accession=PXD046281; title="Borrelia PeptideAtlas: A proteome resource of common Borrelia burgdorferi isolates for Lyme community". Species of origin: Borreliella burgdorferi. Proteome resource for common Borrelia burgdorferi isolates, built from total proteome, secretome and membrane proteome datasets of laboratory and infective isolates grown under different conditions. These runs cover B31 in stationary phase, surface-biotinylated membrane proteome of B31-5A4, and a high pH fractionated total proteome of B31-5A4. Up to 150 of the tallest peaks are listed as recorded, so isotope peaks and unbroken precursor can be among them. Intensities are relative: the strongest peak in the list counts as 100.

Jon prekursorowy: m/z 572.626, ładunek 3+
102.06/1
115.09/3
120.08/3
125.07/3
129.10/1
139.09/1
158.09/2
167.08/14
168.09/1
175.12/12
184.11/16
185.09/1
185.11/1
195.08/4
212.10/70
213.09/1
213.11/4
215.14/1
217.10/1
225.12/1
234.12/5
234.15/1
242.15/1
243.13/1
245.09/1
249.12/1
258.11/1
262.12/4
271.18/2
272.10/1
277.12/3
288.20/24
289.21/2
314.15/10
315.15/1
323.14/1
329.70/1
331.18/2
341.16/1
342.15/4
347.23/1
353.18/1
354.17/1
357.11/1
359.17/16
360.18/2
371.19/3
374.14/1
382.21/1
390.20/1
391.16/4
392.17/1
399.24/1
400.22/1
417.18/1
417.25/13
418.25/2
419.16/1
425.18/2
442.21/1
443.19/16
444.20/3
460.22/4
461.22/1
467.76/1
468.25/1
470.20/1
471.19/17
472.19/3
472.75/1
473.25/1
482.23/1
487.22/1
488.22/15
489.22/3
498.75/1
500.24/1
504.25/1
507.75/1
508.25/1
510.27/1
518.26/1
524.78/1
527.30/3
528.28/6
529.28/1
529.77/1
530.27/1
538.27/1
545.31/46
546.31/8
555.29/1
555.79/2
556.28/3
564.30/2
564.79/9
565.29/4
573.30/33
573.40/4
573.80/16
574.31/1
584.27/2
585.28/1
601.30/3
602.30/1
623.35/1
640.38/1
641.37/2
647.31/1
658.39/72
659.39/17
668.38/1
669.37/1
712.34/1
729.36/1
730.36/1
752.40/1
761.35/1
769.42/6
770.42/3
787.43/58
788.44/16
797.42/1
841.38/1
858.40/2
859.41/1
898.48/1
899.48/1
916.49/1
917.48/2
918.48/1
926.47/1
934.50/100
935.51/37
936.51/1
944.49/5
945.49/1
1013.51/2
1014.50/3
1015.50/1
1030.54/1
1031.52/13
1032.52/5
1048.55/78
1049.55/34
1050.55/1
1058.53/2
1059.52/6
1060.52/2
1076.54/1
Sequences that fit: unidentified
Neutral mass: 1714.856 Da